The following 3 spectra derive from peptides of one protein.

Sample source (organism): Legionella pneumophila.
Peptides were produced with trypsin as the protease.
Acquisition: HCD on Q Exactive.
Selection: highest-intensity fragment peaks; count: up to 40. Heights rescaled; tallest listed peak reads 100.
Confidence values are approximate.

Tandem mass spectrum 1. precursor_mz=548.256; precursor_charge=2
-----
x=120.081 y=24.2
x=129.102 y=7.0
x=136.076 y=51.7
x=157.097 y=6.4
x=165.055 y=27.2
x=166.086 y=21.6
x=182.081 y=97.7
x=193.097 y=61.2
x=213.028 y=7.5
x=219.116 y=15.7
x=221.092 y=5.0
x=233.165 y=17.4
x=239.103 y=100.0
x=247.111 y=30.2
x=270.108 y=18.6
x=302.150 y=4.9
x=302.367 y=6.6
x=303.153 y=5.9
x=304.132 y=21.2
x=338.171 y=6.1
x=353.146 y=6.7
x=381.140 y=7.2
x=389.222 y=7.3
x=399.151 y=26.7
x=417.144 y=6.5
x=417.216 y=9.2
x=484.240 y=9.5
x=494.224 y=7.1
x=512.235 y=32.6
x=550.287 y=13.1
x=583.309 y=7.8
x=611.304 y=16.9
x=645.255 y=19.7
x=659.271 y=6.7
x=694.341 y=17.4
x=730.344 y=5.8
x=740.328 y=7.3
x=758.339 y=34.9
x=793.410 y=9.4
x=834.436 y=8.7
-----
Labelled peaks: {"129.102": "internal VG-CO", "136.076": "immonium Y", "157.097": "internal VG", "182.081": "y1", "219.116": "a2", "221.092": "y2-H2O", "239.103": "y2", "247.111": "b2", "270.108": "internal PGD", "338.171": "y3", "399.151": "internal PGDE", "417.144": "internal M[Oxidation]PGD", "512.235": "internal PGDEL", "611.304": "internal PGDELV", "645.255": "b6", "694.341": "b7-CH4SO", "730.344": "a7", "740.328": "b7-H2O", "758.339": "b7", "793.410": "b8-CH4SO"}
Candidate sequences:
- VM[Oxidation]PGDELVGY (0.99)

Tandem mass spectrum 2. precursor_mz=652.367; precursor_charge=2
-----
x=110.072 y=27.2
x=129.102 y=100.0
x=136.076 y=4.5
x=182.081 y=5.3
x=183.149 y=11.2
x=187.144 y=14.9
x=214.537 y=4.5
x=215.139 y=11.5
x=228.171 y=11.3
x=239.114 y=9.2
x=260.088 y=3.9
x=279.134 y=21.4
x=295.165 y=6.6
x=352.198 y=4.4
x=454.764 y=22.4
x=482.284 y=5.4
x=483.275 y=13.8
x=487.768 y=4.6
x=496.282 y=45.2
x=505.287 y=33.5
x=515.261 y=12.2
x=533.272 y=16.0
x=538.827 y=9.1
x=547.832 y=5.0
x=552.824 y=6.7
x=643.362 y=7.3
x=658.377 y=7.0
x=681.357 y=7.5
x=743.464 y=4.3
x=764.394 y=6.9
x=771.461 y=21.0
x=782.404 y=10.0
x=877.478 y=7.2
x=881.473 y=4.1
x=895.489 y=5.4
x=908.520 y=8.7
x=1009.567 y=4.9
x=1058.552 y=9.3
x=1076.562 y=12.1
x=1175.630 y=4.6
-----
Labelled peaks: {"110.072": "immonium H", "136.076": "immonium Y", "182.081": "y1", "187.144": "internal TI-CO", "215.139": "internal TI", "228.171": "b2", "239.114": "internal HT", "295.165": "y2", "352.198": "internal IHT", "454.764": "b8++", "496.282": "b9-H2O++", "505.287": "b9++", "515.261": "y4-H2O", "533.272": "y4", "552.824": "b10-H2O++", "643.362": "p-H2O++", "658.377": "b6", "743.464": "a7", "771.461": "b7", "908.520": "b8", "1009.567": "b9", "1058.552": "y9-H2O", "1076.562": "y9", "1175.630": "y10"}
Candidate sequences:
- KVTESLIHTIY (0.99)

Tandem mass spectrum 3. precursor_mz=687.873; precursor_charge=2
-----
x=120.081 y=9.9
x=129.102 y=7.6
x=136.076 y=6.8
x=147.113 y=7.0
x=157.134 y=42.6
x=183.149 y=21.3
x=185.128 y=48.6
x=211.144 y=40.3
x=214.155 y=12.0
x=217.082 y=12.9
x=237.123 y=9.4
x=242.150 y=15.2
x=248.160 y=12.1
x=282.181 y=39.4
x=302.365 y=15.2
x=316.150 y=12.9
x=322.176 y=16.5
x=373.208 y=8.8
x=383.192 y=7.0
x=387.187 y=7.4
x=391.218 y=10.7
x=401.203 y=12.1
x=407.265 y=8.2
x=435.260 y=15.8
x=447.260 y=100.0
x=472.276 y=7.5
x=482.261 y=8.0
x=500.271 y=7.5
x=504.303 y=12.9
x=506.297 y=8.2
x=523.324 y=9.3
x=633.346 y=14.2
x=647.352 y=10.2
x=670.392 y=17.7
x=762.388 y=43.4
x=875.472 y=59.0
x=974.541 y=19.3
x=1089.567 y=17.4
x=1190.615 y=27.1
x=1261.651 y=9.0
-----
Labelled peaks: {"129.102": "y1-H2O", "147.113": "y1", "157.134": "a2", "185.128": "b2", "217.082": "internal TD", "248.160": "y2", "316.150": "internal TDV", "373.208": "y3-H2O", "383.192": "b4-H2O", "387.187": "internal ATDV", "391.218": "y3", "401.203": "b4", "472.276": "a5", "482.261": "b5-H2O", "500.271": "b5", "504.303": "y4", "633.346": "y5", "762.388": "y6", "875.472": "y7", "974.541": "y8", "1089.567": "y9", "1190.615": "y10", "1261.651": "y11"}
Candidate sequences:
- LATDVIEELE[Methyl]TK (0.90)

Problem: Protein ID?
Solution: Adenosine monophosphate-protein hydrolase SidD (sidD, Q5ZSQ2).

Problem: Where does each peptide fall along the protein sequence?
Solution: KVTESLIHTIY (147-157), VMPGDELVGY (242-251), LATDVIEELETK (461-472).

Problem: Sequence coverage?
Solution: 33 of its 507 residues (7%).